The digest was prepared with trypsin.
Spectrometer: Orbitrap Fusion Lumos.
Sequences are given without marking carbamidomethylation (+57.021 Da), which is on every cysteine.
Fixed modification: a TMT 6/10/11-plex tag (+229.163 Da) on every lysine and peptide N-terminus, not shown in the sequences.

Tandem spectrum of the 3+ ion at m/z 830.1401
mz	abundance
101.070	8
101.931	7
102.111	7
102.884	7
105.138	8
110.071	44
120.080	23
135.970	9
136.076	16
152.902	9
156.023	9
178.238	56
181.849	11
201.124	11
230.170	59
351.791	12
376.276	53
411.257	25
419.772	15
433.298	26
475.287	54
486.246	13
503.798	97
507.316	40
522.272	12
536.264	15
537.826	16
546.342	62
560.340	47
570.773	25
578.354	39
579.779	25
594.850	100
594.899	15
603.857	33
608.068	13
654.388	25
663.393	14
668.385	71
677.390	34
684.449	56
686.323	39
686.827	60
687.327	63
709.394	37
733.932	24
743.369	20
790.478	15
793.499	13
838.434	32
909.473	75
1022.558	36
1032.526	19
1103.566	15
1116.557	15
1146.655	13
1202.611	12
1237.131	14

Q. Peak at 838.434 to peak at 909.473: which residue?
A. The gap amounts to 71.039; the matching residue is alanine (A) at residue mass 71.037.

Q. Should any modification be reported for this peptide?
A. No.

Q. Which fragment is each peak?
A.
immonium Q: 101.07
immonium H: 110.07
immonium F: 120.08
int(IS): 201.12
whole tag: 230.17
y1+: 376.28
b5++: 411.26
b6++: 475.29
b7++: 503.80
y2+: 507.32
b8++: 560.34
y3+: 578.35
b9-H2O++: 594.85
b9++: 603.86
b10-H2O++: 668.39
b10++: 677.39
b4+: 684.45
y4+: 709.39
b11++: 733.93
b12++: 790.48
y5+: 838.43
y6+: 909.47
y7+: 1022.56

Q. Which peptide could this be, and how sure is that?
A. {"LLVEHQGISFLLAEMAMK": "99%"}